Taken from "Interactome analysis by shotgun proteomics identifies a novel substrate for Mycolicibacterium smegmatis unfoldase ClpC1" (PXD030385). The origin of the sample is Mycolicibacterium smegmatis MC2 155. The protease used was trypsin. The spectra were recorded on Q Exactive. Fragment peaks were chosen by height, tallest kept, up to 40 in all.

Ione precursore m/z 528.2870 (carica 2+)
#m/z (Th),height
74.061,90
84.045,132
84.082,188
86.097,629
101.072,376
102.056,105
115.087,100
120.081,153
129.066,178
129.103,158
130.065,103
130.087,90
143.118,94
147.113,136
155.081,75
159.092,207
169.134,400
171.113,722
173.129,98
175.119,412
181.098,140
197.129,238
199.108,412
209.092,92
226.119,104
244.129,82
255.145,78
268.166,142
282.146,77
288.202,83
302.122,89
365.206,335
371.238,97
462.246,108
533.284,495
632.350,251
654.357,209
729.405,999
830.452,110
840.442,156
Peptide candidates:
1) GAPTPVAWTR (99%)
Chemical formula: C48H74N14O13 | Intensity explained: 66% | Bond coverage: 7 of 9 | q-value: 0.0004 | Precursor neutral mass: 1054.559 Da | Residues the ladder does not order: G1-A2, W8-T9
Fragment matches: imm. T at 74.06; a2 at 101.07; b2 at 129.07; int. VA-28 at 143.12; imm. W at 159.09; int. PV-28 at 169.13; int. VA at 171.11; y1 at 175.12; int. PT-18 at 181.10; int. PV at 197.13; int. PT at 199.11; b3 at 226.12; int. PVA at 268.17; y6^2+ at 365.21; y3 at 462.25; y4 at 533.28; y5 at 632.35; y6 at 729.41; y7 at 830.45